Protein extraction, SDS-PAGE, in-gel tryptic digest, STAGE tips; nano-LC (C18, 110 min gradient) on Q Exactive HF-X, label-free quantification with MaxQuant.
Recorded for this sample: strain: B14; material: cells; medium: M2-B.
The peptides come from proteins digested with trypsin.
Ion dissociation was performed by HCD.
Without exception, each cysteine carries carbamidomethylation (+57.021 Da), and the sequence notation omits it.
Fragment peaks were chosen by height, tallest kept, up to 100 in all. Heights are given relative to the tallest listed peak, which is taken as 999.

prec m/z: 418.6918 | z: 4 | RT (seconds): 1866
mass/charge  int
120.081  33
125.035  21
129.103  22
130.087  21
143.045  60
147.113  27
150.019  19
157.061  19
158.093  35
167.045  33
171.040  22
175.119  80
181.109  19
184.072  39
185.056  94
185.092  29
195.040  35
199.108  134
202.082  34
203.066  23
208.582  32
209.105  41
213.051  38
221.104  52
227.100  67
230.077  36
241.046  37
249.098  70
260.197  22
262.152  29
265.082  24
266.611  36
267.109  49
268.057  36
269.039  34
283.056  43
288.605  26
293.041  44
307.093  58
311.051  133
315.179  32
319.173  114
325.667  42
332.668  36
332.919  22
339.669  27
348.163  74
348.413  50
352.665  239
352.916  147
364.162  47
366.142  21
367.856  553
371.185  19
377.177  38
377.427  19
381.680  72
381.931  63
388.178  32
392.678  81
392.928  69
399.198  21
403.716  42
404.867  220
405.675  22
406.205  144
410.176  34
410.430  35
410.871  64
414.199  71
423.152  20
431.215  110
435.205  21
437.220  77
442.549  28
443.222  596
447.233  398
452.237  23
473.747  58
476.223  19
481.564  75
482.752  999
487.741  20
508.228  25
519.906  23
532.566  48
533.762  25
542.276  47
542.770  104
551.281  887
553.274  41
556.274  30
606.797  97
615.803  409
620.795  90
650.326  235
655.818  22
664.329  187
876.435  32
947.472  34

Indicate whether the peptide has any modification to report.
None to report.

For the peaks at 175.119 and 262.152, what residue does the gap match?
The interval measures 87.033 and matches serine (S), residue mass 87.032.

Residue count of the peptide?
A total of 15 residues.

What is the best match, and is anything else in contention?
NDDPEHASRPFSGSR
Assignment confidence: firm, 99%

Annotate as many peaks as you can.
y1 = 175.119, y2 = 262.152, y3 = 319.173, y4 = 406.205, y5 = 553.274, y6 = 650.326, y6++ = 325.667, y7++ = 403.716, y8++ = 447.233, y9++ = 482.752, y10++ = 551.281, y10+++ = 367.856, y11++ = 615.803, y11+++ = 410.871, y12++ = 664.329, y12+++ = 443.222, y12++++ = 332.668, y13+++ = 481.564, y14+++ = 519.906, b2 = 230.077, y1-NH3 = 158.093, y8-NH3 = 876.435, y9-NH3 = 947.472, y9-H2O++ = 473.747, y10-H2O++ = 542.276, y10-NH3++ = 542.770, y11-H2O++ = 606.797, y12-NH3++ = 655.818, b2-NH3 = 213.051, a2 = 202.082, internal-HA-CO = 181.109, internal-HA = 209.105, internal-EH-H2O = 249.098, internal-EH = 267.109, internal-ASR = 315.179, internal-PEH = 364.162, internal-HASR = 452.237, immonium F = 120.081, y12++++ isotope = 332.919